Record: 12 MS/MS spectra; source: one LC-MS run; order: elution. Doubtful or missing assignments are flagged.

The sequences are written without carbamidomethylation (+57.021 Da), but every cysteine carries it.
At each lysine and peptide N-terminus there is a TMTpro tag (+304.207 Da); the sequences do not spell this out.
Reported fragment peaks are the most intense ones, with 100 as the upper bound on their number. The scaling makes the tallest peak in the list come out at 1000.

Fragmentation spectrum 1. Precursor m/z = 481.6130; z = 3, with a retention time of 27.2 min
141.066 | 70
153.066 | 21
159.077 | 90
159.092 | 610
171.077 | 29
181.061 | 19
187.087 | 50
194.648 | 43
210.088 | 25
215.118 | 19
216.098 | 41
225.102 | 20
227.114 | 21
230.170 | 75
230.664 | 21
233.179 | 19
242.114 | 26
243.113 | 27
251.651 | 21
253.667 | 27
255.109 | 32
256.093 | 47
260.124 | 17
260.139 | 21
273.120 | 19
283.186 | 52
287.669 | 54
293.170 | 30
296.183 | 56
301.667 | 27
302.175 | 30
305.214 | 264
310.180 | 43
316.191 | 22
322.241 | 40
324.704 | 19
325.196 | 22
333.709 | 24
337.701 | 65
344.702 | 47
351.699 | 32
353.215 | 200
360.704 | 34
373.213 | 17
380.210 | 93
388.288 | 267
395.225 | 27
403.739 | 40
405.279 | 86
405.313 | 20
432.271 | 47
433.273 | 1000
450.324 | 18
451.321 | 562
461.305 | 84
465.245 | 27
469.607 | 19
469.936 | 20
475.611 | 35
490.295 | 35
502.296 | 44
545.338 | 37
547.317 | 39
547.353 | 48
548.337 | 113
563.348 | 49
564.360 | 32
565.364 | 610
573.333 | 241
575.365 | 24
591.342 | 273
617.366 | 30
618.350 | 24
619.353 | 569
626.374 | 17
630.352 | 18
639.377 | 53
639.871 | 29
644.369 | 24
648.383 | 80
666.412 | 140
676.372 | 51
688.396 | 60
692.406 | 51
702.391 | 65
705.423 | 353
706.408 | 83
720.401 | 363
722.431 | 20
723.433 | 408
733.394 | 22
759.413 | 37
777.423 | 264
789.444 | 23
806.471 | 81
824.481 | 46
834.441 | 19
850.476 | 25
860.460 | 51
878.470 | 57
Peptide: QWTGTNK
Confidence: 99%
Share of listed intensity explained: 70%
Cleavages seen: 6 of 6
Specificity: one end was not made by the enzyme
Peak identities:
433.273,b(1)+
159.092,W immonium
565.364,y(2)+
619.353,b(2)+
451.321,y(1)+
723.433,y(4)+
720.401,b(3)+
705.423,y(4)-H2O+
305.214,tag ion
777.423,b(4)+
353.215,y(4)-H2O++
666.412,y(3)+
548.337,y(2)-NH3+
159.077,internal TG
405.279,a(1)+
706.408,y(4)-NH3+
806.471,y(5)-H2O+
141.066,internal TG-H2O
702.391,b(3)-H2O+
878.470,b(5)+
283.186,y(2)++
692.406,a(3)+
860.460,b(5)-H2O+
547.353,y(2)-H2O+
824.481,y(5)+
216.098,internal TN
403.739,y(5)-H2O++
759.413,b(4)-H2O+
475.611,parent-H2O+++
255.109,internal GTN-H2O
242.114,internal TGT-H2O
850.476,a(5)+
333.709,y(3)++
325.196,y(3)-NH3++
324.704,y(3)-H2O++
273.120,internal GTN
260.124,internal TGT

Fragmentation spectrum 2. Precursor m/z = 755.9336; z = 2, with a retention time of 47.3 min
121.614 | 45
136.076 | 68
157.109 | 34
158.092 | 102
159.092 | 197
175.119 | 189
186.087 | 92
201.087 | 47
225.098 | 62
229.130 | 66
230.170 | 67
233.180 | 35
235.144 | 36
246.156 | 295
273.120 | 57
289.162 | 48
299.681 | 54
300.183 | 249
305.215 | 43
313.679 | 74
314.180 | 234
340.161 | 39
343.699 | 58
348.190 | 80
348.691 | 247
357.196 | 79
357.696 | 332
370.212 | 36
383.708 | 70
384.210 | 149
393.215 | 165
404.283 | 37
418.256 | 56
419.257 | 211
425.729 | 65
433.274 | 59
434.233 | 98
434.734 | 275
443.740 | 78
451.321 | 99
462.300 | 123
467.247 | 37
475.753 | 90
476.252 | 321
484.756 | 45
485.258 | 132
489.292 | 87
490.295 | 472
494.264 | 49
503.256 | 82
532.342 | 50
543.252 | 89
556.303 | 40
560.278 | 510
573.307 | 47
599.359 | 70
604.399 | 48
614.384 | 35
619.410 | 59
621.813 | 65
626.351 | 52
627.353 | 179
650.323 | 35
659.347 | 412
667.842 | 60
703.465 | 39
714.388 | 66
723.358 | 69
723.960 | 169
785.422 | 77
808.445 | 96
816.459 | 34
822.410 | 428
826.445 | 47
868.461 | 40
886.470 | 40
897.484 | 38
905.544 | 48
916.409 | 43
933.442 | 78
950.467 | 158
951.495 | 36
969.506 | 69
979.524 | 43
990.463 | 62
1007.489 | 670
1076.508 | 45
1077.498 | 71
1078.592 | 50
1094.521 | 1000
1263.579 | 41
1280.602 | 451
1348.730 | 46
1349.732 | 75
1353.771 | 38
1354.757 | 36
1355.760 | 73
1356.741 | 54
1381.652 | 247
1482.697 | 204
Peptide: QVYMAYK
Confidence: 80%
Peak identities:
451.321,y(1)+
808.445,b(4)-H2O+
136.076,Y immonium
433.274,b(1)+
532.342,b(2)+
1078.592,y(6)+
826.445,b(4)+
979.524,y(5)+
305.215,tag ion
897.484,b(5)+
614.384,y(2)+
816.459,y(4)+

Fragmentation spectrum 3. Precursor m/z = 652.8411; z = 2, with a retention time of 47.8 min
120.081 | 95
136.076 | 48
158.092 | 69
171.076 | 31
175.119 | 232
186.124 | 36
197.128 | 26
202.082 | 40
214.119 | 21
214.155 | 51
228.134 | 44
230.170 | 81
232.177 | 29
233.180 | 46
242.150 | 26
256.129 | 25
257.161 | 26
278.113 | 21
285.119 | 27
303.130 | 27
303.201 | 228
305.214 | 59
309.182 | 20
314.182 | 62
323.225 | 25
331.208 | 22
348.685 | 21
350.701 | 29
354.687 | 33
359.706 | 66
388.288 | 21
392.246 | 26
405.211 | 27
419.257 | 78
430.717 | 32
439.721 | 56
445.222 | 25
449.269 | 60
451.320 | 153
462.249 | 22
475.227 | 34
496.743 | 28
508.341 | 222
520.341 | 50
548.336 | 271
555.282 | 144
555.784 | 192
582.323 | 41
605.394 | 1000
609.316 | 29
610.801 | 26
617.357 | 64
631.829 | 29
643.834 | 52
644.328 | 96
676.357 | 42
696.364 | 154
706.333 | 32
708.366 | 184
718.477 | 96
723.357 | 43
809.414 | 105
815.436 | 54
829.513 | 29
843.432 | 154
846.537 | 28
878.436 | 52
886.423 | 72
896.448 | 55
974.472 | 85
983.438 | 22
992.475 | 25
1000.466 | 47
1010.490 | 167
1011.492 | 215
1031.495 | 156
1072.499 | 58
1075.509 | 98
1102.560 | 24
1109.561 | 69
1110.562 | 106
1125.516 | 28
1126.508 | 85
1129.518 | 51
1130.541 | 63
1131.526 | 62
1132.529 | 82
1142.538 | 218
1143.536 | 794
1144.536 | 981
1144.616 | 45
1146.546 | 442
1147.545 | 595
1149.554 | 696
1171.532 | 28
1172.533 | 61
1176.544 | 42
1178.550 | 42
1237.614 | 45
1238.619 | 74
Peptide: NYNFMGVR
Confidence: 95%
Share of listed intensity explained: 16%
Cleavages seen: 7 of 7
Specificity: one end was not made by the enzyme
Peak identities:
175.119,y(1)+
1031.495,b(6)+
843.432,b(4)+
696.364,b(3)+
644.328,parent-NH3++
120.081,F immonium
974.472,b(5)+
419.257,b(1)+
886.423,y(7)+
158.092,y(1)-NH3+
314.182,y(3)-NH3+
305.214,tag ion
815.436,a(4)+
643.834,parent-H2O++
136.076,Y immonium
723.357,y(6)+
582.323,b(2)+
706.333,y(6)-NH3+
609.316,y(5)+
257.161,y(2)-NH3+
445.222,y(4)-NH3+
462.249,y(4)+
331.208,y(3)+

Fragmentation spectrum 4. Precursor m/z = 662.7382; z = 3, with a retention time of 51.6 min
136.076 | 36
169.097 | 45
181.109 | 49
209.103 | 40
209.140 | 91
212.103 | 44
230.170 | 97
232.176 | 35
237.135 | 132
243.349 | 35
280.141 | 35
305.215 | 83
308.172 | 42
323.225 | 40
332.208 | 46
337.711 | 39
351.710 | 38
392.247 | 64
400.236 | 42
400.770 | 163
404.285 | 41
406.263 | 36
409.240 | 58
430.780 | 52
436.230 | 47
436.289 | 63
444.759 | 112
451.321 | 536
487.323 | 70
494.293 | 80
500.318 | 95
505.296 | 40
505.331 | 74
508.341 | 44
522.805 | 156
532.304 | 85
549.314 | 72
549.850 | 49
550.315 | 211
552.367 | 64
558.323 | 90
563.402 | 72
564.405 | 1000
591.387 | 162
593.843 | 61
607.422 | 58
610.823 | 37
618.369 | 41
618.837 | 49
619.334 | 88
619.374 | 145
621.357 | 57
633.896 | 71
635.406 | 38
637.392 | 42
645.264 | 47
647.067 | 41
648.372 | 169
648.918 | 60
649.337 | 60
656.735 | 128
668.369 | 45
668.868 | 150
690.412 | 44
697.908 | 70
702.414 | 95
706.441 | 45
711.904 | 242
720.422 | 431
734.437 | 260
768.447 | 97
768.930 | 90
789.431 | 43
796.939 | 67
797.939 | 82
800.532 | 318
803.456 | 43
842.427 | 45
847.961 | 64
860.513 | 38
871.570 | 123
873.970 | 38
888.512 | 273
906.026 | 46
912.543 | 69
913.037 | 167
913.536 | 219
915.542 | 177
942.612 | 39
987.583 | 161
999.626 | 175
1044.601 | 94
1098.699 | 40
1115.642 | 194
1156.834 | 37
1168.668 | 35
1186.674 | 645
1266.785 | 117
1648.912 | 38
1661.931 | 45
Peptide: SINTPAVGAAHVIK
Confidence: 99%
Share of listed intensity explained: 57%
Cleavages seen: 11 of 13
Specificity: one end was not made by the enzyme
Peak identities:
564.405,y(2)+
1186.674,b(10)+
451.321,y(1)+
720.422,b(4)+
800.532,y(4)+
888.512,b(6)+
711.904,b(12)++
1115.642,b(9)+
999.626,y(7)+
400.770,y(4)++
987.583,b(7)+
619.374,b(3)+
237.135,internal HV
656.735,parent-H2O+++
871.570,y(5)+
1266.785,y(10)+
768.447,b(13)++
702.414,b(4)-H2O+
500.318,y(7)++
1044.601,b(8)+
209.140,internal HV-CO
305.215,tag ion
505.331,b(2)+
633.896,y(10)++
487.323,b(2)-H2O+
392.247,b(1)+
436.289,y(5)++
549.850,y(8)++
181.109,internal AH-CO
169.097,internal PA
308.172,internal AHV
1098.699,y(8)+
209.103,internal AH
942.612,y(6)+
860.513,a(6)+
1168.668,b(10)-H2O+
280.141,internal AAH

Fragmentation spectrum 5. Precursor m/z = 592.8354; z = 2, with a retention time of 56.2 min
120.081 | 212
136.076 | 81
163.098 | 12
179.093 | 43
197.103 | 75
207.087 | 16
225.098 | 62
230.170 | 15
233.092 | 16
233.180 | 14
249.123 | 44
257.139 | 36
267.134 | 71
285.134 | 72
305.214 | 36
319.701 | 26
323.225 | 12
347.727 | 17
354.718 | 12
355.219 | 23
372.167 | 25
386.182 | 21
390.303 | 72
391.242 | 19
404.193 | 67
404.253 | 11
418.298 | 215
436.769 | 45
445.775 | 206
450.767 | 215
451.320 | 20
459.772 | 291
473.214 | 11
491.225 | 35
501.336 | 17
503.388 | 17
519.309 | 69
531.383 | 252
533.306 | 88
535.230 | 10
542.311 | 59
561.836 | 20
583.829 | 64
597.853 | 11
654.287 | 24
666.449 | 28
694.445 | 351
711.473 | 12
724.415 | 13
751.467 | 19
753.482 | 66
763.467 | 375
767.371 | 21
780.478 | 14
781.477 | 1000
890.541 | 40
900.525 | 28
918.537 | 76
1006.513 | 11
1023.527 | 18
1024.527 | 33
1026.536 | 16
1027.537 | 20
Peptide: IIYSHFT
Confidence: 99%
Share of listed intensity explained: 83%
Cleavages seen: 6 of 6
Specificity: one end was not made by the enzyme
Peak identities:
781.477,b(4)+
763.467,b(4)-H2O+
694.445,b(3)+
459.772,b(5)++
531.383,b(2)+
418.298,b(1)+
450.767,b(5)-H2O++
120.081,F immonium
533.306,b(6)++
136.076,Y immonium
918.537,b(5)+
197.103,internal SH-CO
285.134,internal HF
390.303,a(1)+
267.134,y(2)+
404.193,y(3)+
753.482,a(4)+
583.829,parent-H2O++
225.098,internal SH
249.123,y(2)-H2O+
890.541,a(5)+
257.139,internal HF-CO
305.214,tag ion
491.225,y(4)+
666.449,a(3)+
900.525,b(5)-H2O+
372.167,internal SHF
654.287,y(5)+
767.371,y(6)+
386.182,y(3)-H2O+
503.388,a(2)+
207.087,internal SH-H2O
473.214,y(4)-H2O+
535.230,internal YSHF

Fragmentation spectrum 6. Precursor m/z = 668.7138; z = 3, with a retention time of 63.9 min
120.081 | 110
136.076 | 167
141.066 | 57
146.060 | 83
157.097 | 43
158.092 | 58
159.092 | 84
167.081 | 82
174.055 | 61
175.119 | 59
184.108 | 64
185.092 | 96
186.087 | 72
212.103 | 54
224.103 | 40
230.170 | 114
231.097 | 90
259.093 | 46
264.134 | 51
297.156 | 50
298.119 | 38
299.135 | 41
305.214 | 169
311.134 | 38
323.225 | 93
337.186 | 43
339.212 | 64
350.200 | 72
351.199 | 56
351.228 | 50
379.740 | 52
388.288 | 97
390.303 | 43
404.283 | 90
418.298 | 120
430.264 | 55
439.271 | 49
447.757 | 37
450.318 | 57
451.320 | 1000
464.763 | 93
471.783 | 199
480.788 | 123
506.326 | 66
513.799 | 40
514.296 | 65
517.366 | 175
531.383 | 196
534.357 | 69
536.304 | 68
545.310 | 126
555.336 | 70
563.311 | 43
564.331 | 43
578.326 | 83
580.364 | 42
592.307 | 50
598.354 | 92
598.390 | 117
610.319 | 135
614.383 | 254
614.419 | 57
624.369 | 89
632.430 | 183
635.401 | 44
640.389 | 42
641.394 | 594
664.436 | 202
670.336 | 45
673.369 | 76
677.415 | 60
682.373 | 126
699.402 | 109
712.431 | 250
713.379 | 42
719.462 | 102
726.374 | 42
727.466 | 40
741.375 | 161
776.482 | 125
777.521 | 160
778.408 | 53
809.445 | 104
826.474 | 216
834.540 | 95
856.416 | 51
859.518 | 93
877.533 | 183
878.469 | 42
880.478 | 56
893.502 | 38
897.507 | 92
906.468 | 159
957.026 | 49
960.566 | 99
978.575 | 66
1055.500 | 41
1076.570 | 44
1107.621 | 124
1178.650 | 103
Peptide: VIFLGNNNQTM(ox)K as its M+1 isotope
Confidence: 99%
Share of listed intensity explained: 25%
Cleavages seen: 8 of 11
Peak identities:
451.320,y(1)+
664.436,b(3)+
517.366,b(2)+
305.214,tag ion
777.521,b(4)+
682.373,y(3)-NH3+
120.081,F immonium
699.402,y(3)+
809.445,y(4)-H2O+
834.540,b(5)+
598.354,y(2)+
404.283,b(1)+
534.357,y(2)-CH4SO+
635.401,y(3)-CH4SO+

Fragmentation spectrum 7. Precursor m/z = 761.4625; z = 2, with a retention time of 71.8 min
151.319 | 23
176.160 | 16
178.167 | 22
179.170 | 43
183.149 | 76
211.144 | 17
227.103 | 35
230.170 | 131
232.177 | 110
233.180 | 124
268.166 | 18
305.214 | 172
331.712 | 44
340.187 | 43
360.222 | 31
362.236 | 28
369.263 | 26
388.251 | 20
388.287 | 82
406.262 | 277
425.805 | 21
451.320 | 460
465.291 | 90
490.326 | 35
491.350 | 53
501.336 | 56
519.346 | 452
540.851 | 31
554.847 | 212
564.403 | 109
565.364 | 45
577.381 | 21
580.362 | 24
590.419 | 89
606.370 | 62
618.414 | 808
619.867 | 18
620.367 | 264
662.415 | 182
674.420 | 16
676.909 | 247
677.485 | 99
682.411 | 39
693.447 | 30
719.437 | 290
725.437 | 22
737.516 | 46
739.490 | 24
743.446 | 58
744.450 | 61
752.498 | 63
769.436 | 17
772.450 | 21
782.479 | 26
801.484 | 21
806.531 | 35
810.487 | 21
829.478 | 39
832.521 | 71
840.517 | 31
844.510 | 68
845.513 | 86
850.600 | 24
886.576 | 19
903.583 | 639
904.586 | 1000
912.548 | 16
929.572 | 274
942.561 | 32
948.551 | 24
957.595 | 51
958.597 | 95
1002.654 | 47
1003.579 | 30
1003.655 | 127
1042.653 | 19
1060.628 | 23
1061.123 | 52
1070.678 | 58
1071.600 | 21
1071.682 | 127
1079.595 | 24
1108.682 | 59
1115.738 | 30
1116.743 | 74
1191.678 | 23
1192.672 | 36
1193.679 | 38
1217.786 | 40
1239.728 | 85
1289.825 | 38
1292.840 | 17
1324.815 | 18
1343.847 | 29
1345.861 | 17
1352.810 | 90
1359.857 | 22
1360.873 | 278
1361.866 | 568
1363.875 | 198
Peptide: TLYFLEK
Confidence: 50%
Next best: TLYFIEK, probability 50%
These differ only by I and L, which have the same mass.
Peak identities, taking the likeliest candidate:
451.320,y(1)+
519.346,b(2)+
406.262,b(1)+
305.214,tag ion
501.336,b(2)-H2O+
491.350,a(2)+
682.411,b(3)+
829.478,b(4)+
942.561,b(5)+
840.517,y(4)+
1003.579,y(5)+
693.447,y(3)+
580.362,y(2)+
1071.600,b(6)+
801.484,a(4)+

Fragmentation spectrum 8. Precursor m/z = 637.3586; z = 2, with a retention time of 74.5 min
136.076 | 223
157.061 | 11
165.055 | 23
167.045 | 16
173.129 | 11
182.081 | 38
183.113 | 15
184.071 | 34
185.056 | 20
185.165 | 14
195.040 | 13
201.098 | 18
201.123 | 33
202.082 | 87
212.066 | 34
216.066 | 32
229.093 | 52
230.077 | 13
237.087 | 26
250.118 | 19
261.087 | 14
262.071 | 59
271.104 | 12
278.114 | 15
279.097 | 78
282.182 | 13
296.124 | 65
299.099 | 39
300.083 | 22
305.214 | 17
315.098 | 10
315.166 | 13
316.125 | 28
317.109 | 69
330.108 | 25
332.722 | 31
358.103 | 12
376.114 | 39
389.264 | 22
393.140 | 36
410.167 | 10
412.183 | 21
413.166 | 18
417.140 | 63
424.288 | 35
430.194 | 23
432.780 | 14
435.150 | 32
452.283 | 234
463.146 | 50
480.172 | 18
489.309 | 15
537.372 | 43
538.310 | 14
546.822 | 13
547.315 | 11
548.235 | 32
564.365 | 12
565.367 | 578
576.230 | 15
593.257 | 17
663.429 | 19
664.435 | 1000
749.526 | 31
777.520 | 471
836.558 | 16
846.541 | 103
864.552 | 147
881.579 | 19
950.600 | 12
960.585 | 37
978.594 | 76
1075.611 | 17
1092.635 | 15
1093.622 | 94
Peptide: FIVLSNNY
Confidence: 99%
Share of listed intensity explained: 78%
Cleavages seen: 7 of 7
Specificity: one end was not made by the enzyme
Peak identities:
664.435,b(3)+
565.367,b(2)+
777.520,b(4)+
452.283,b(1)+
136.076,Y immonium
864.552,b(5)+
846.541,b(5)-H2O+
202.082,internal SN
279.097,y(2)-NH3+
978.594,b(6)+
296.124,y(2)+
229.093,internal NN
537.372,a(2)+
182.081,y(1)+
960.585,b(6)-H2O+
393.140,y(3)-NH3+
424.288,a(1)+
184.071,internal SN-H2O
201.123,internal LS
749.526,a(4)+
316.125,internal SNN
201.098,internal NN-CO
480.172,y(4)-NH3+
305.214,tag ion
593.257,y(5)-NH3+
1075.611,b(7)-NH3+
836.558,a(5)+
278.114,y(2)-H2O+
183.113,internal LS-H2O
1092.635,b(7)+
315.166,internal LSN
950.600,a(6)+
173.129,internal LS-CO
410.167,y(3)+

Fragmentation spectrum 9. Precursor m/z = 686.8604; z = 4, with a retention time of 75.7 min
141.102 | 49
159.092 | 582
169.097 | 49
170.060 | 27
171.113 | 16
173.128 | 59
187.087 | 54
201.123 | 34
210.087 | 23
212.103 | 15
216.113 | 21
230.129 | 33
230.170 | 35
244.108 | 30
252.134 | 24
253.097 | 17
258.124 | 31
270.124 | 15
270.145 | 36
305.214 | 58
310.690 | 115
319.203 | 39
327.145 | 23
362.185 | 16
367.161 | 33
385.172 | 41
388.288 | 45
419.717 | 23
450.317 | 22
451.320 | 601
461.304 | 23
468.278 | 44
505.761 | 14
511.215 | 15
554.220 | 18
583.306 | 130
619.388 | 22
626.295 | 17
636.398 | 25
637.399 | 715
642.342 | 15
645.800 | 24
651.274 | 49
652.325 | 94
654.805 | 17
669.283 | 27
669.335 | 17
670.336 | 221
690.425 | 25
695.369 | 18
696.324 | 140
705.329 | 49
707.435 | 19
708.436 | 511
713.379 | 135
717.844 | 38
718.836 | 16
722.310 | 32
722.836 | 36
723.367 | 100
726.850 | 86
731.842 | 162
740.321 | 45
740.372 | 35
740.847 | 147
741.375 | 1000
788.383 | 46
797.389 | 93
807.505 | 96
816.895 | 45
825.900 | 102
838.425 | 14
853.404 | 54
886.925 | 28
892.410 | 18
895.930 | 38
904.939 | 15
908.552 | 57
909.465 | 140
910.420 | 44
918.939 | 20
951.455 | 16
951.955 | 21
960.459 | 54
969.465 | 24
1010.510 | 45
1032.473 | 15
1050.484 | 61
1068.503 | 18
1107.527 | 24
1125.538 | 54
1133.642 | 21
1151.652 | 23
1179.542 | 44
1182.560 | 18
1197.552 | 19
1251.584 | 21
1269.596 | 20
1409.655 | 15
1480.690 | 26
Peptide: YDSAPATDGS(-h2o)GTALGWTVAWK
Confidence: 80%
Next best: YDSAPATDGSGT(-h2o)ALGWTVAWK, probability 10%
The fragments leave the site open.
Peak identities, taking the likeliest candidate:
741.375,b(4)+
637.399,y(2)+
451.320,y(1)+
159.092,W immonium
708.436,y(3)+
670.336,b(3)+
909.465,b(6)+
713.379,a(4)+
583.306,b(2)+
310.690,y(2)-NH3++
723.367,b(4)-H2O+
807.505,y(4)+
652.325,b(3)-H2O+
173.128,internal TV-CO
305.214,tag ion
908.552,y(5)+
1125.538,b(8)+
169.097,internal AP
141.102,internal AP-CO
1010.510,b(7)+
468.278,b(1)+
385.172,internal PATD
319.203,y(2)++
270.145,internal PAT
201.123,internal TV
230.129,internal AW-CO
258.124,internal AW
244.108,internal GW
1480.690,b(13)+
690.425,y(3)-H2O+
1107.527,b(8)-H2O+
252.134,internal PAT-H2O
1151.652,y(7)+
619.388,y(2)-H2O+
1133.642,y(7)-H2O+
216.113,internal GW-CO
1251.584,b(10)+
1182.560,b(9)+
171.113,internal LG
642.342,a(3)+
511.215,internal PATDGS(-h2o)
1409.655,b(12)+
838.425,b(5)+

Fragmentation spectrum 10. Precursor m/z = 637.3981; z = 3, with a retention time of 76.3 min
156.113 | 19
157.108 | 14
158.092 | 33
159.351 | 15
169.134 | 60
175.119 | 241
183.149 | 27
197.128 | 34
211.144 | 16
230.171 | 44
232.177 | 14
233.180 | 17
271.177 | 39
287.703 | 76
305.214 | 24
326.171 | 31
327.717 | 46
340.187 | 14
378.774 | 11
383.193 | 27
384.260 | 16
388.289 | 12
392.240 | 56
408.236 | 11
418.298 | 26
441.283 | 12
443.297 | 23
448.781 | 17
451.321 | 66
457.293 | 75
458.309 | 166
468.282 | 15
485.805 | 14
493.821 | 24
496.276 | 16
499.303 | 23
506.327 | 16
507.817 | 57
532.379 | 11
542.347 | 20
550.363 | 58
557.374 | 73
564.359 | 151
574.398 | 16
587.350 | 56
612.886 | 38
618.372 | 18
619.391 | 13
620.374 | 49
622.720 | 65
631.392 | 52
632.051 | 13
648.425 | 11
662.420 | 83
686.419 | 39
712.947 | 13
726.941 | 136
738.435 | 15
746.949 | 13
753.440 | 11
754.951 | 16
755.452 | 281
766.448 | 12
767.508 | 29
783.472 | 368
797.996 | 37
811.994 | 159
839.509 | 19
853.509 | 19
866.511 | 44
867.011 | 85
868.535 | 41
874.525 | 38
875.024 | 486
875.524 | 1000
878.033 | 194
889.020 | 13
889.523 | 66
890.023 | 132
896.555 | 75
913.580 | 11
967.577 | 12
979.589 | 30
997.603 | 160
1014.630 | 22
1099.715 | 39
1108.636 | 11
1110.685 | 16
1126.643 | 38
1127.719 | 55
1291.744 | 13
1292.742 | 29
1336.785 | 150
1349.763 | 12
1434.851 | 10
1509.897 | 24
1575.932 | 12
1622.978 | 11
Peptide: LRPLETLPVEGLIR
Confidence: 99%
Share of listed intensity explained: 55%
Cleavages seen: 13 of 13
Specificity: one end was not made by the enzyme
Peak identities:
783.472,y(7)+
755.452,b(11)++
175.119,y(1)+
458.309,y(4)+
997.603,y(9)+
811.994,b(12)++
564.359,b(7)++
1336.785,y(12)+
726.941,b(10)++
662.420,b(9)++
287.703,b(2)++
457.293,b(5)++
896.555,y(8)+
557.374,b(2)-NH3+
169.134,internal PV-CO
507.817,b(6)++
392.240,y(7)++
587.350,y(5)+
1127.719,b(7)+
631.392,parent-H2O+++
620.374,y(11)++
327.717,b(3)-NH3++
868.535,b(13)++
686.419,y(6)+
1099.715,a(7)+
271.177,y(2)-NH3+
1126.643,y(10)+
612.886,b(8)++
197.128,internal PV
158.092,y(1)-NH3+
326.171,internal PVE
979.589,y(9)-H2O+
767.508,b(4)-NH3+
183.149,internal PL-CO
383.193,internal PVEG
418.298,b(1)+
305.214,tag ion
1509.897,b(11)+
499.303,y(9)++
1014.630,b(6)+
448.781,y(8)++
574.398,b(2)+
211.144,internal PL
1110.685,b(7)-NH3+
384.260,y(3)-NH3+
496.276,internal PVEGL
738.435,y(13)-NH3++
340.187,internal PLE
157.108,y(1)-H2O+
746.949,y(13)++
441.283,y(4)-NH3+
766.448,y(7)-NH3+
913.580,b(5)+
1108.636,y(10)-H2O+
1622.978,b(12)+

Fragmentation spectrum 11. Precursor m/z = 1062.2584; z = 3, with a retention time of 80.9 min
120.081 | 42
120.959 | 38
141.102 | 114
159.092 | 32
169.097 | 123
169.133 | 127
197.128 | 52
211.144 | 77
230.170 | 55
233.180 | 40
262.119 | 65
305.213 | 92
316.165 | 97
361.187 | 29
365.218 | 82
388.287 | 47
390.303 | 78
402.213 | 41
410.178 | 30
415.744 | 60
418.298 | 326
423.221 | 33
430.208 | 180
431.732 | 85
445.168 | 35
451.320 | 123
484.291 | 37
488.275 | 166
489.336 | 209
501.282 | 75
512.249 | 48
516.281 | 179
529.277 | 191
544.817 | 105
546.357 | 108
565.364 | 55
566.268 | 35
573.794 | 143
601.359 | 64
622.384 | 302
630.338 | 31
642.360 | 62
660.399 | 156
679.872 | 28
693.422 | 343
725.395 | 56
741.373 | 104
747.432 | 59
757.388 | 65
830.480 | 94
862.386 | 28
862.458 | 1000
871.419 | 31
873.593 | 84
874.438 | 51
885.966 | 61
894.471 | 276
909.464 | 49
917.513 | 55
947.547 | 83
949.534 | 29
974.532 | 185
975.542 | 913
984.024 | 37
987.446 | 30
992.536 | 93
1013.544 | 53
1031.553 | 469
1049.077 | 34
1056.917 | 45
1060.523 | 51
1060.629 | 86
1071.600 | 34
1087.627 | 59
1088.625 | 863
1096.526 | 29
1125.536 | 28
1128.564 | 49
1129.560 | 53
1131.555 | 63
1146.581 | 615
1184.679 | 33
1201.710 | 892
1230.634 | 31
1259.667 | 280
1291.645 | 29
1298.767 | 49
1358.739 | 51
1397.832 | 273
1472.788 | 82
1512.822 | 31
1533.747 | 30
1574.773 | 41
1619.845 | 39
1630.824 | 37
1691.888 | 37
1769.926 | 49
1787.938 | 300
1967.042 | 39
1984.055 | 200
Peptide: no reliable match

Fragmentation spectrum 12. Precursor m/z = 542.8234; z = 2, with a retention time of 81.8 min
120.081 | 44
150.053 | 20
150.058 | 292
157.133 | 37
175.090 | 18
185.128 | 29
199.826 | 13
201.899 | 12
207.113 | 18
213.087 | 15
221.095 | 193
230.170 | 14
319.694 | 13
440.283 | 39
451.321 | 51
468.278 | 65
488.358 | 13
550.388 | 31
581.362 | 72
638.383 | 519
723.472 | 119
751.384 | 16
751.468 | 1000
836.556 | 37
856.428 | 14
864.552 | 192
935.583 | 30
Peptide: YLGLLAM
Confidence: 99%
Share of listed intensity explained: 90%
Cleavages seen: 6 of 6
Specificity: one end was not made by the enzyme
Peak identities:
751.468,b(4)+
638.383,b(3)+
150.058,y(1)+
221.095,y(2)+
864.552,b(5)+
723.472,a(4)+
581.362,b(2)+
468.278,b(1)+
440.283,a(1)+
836.556,a(5)+
157.133,internal LA-CO
935.583,b(6)+
185.128,internal LA

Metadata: Sample from Mus musculus. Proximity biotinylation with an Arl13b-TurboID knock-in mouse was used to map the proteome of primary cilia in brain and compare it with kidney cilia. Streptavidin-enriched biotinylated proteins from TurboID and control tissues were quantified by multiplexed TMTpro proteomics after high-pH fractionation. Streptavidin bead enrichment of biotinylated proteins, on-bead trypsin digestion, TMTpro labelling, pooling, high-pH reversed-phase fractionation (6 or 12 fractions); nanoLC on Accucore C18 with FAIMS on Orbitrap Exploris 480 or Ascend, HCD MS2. Digestion protease: trypsin. MS/MS fragmentation: HCD.